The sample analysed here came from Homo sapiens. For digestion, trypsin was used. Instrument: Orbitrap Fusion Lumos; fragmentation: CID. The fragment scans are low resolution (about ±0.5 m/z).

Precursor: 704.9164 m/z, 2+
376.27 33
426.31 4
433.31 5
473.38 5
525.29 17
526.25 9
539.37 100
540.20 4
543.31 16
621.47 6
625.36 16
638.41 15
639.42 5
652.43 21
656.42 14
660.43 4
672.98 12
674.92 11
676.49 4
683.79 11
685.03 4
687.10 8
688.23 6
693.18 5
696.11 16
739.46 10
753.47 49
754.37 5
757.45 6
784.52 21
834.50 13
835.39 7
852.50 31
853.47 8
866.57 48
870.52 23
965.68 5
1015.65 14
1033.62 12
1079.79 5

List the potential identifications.
ETVNVITLYK(+229.16)
Match probability: 0.99
Other possibilities: none in contention

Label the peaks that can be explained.
y1 = 376.27, b4-H2O = 426.31, b5-H2O = 525.29, y2 = 539.37, y2 isotope = 540.20, b5 = 543.31, b6-H2O = 638.41, y3 = 652.43, b6 = 656.42, p-H2O 2+ = 696.11, b7-H2O = 739.46, y4 = 753.47, y4 isotope = 754.37, b7 = 757.45, b8-H2O = 852.50, y5 = 866.57, b8 = 870.52, y6 = 965.68, b9-H2O = 1015.65, b9 = 1033.62, y7 = 1079.79

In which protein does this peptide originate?
Tumor susceptibility gene 101 protein (TSG101, Q99816), residues 24 to 33.

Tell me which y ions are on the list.
y1, y2, y3, y4, y5, y6 and y7.

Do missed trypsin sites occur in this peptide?
There are none.

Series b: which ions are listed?
b5, b6, b7, b8 and b9.